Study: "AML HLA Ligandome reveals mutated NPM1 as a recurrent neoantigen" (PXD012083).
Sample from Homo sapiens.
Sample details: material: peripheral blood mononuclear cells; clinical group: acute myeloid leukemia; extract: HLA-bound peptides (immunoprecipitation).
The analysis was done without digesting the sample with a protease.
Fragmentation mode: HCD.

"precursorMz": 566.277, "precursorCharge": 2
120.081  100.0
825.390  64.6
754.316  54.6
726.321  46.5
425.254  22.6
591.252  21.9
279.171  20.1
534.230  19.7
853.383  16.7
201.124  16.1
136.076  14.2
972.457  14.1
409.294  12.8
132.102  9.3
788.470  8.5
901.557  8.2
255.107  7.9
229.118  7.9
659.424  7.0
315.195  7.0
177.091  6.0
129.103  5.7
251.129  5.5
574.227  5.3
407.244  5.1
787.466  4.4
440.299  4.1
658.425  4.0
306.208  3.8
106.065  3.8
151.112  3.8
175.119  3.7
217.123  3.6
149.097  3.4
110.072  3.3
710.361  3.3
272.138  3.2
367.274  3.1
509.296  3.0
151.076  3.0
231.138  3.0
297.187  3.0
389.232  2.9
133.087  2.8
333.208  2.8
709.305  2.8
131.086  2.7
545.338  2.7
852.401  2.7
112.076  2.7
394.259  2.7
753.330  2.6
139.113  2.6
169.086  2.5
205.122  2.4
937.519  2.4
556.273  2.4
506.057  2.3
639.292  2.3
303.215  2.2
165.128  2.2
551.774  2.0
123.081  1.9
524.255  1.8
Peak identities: F immonium 120.081, y1+ 132.102, Y immonium 136.076, b2-NH3+ 255.107, b2+ 272.138, y2+ 279.171, b4+ 534.230, b5-NH3+ 574.227, b5+ 591.252, a6+ 726.321, b6+ 754.316, a7+ 825.390, b7+ 853.383
Best candidate: DRFDGYVFL
Reliability: confident, 99%
Other possibilities: nothing close
Theoretical neutral mass: 1130.5397 Da
Intensity explained: 62%
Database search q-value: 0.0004
Organism: Homo sapiens
Precursor neutral mass: 1130.539 Da